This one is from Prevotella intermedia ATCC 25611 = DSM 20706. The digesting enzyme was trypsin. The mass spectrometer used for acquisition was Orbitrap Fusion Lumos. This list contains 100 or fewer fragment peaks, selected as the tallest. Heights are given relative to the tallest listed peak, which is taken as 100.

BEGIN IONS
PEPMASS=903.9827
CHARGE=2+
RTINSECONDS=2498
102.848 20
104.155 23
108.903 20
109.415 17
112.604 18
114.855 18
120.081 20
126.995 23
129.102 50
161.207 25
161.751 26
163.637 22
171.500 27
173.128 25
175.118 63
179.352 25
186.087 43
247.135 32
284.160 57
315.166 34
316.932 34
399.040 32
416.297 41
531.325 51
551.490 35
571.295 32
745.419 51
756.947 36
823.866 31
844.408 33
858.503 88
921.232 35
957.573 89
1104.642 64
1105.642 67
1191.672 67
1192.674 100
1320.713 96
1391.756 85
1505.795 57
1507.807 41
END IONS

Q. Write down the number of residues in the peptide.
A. The peptide has 16 residues.

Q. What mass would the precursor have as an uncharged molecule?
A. 1805.951 Da. Working: subtract the proton mass 1.00728 from the m/z, then multiply by 2.

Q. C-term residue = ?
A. Residue: arginine (R).

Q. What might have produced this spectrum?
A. TSINAESFVIVDDIKR 0.99

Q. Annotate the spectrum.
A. 120.08 [immonium F] | 175.12 [y1] | 186.09 [internal NA] | 284.16 [b3-H2O] | 315.17 [internal SIN] | 416.30 [y3] | 531.33 [y4] | 745.42 [y6] | 858.50 [y7] | 957.57 [y8] | 1104.64 [y9] | 1105.64 [y9 13C] | 1191.67 [y10] | 1320.71 [y11] | 1391.76 [y12] | 1505.80 [y13]

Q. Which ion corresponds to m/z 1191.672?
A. Assignment for m/z 1191.672: y10, i.e. the last 10 residues (SFVIVDDIKR), charge 1+.